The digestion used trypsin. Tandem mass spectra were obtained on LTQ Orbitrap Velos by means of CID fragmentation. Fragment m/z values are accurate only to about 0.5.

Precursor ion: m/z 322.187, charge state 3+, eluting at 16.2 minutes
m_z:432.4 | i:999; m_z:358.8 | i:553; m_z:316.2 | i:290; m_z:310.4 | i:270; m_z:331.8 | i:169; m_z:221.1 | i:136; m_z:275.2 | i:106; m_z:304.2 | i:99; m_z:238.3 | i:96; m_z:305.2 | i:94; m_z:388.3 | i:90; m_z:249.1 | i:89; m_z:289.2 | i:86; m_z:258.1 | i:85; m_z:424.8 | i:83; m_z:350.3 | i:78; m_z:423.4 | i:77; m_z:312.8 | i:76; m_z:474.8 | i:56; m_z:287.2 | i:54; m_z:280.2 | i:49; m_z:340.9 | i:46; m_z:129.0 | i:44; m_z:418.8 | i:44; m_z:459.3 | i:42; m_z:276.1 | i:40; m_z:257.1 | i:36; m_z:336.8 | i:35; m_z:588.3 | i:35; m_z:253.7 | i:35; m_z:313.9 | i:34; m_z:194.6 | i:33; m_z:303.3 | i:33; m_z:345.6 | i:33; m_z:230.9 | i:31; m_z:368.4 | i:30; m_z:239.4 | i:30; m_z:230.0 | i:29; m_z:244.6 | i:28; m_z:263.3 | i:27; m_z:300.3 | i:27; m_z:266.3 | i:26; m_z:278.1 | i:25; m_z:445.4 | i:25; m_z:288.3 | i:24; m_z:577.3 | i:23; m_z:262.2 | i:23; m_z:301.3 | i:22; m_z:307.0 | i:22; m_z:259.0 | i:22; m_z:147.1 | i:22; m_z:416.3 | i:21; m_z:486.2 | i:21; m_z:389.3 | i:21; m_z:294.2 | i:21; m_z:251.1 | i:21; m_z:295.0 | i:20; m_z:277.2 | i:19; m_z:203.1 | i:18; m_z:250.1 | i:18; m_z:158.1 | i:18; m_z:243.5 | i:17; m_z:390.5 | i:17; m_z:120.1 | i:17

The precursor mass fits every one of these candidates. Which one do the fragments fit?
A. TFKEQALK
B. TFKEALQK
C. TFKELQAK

TFKEALQK, choice B. The b and y ion matches total 9 for A, 15 for B and 10 for C.

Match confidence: firm
Explained peaks:
m/z 120.1: imm(F)
m/z 147.1: y1+
m/z 221.1: a2+
m/z 249.1: b2+
m/z 258.1: y2-NH3+
m/z 275.2: y2+
m/z 289.2: b5++
m/z 316.2: prec-H2O+++
m/z 358.8: y6++
m/z 388.3: y3+
m/z 389.3: y3+ iso1
m/z 432.4: y7++
m/z 459.3: y4+
m/z 577.3: b5+
m/z 588.3: y5+